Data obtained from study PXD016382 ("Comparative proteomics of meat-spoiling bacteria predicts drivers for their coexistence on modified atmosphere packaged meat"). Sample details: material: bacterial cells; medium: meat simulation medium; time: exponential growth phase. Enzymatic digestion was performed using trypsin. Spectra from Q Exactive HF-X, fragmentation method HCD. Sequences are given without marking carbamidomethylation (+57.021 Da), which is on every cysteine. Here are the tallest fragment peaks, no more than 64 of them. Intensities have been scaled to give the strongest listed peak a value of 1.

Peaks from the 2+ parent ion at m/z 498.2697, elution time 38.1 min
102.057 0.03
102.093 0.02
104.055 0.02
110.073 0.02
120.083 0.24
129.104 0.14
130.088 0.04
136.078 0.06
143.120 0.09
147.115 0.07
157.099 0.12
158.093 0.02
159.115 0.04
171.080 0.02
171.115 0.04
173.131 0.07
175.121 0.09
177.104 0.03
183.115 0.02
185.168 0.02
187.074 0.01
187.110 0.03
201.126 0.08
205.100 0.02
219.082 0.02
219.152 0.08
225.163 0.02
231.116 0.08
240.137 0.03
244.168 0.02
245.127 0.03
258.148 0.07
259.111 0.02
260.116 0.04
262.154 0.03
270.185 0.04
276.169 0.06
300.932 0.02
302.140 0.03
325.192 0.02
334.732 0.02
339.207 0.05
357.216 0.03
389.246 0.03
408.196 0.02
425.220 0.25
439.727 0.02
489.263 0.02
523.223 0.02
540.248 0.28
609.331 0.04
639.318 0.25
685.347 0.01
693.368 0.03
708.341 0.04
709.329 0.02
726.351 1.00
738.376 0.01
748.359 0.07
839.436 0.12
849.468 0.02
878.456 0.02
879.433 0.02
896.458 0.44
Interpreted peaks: 129.104 is a2, 136.078 is imm. Y, 143.120 is GI-28 internal, 157.099 is b2, 158.093 is y1-17, 159.115 is SV-28 internal, 171.115 is GI internal, 173.131 is IS-28 internal, 175.121 is y1, 183.115 is IS-18 internal, 187.110 is SV internal, 201.126 is IS internal, 240.137 is GIS-18 internal, 245.127 is y2-17, 258.148 is GIS internal, 262.154 is y2, 270.185 is b3, 302.140 is SVD internal, 339.207 is b4-18, 357.216 is b4, 408.196 is y3-17, 425.220 is y3, 439.727 is y8-18^2, 489.263 is precursor-18^2, 523.223 is y4-17, 540.248 is y4, 639.318 is y5, 708.341 is y6-18, 709.329 is y6-17, 726.351 is y6, 839.436 is y7, 878.456 is y8-18, 879.433 is y8-17, 896.458 is y8
Matches: {"VGISVDYSR": "99%"}
Elemental formula: C43H70N12O15
Share of listed intensity explained: 76%
Backbone bonds with an ion: 8 of 8
Stretches of unproven order: none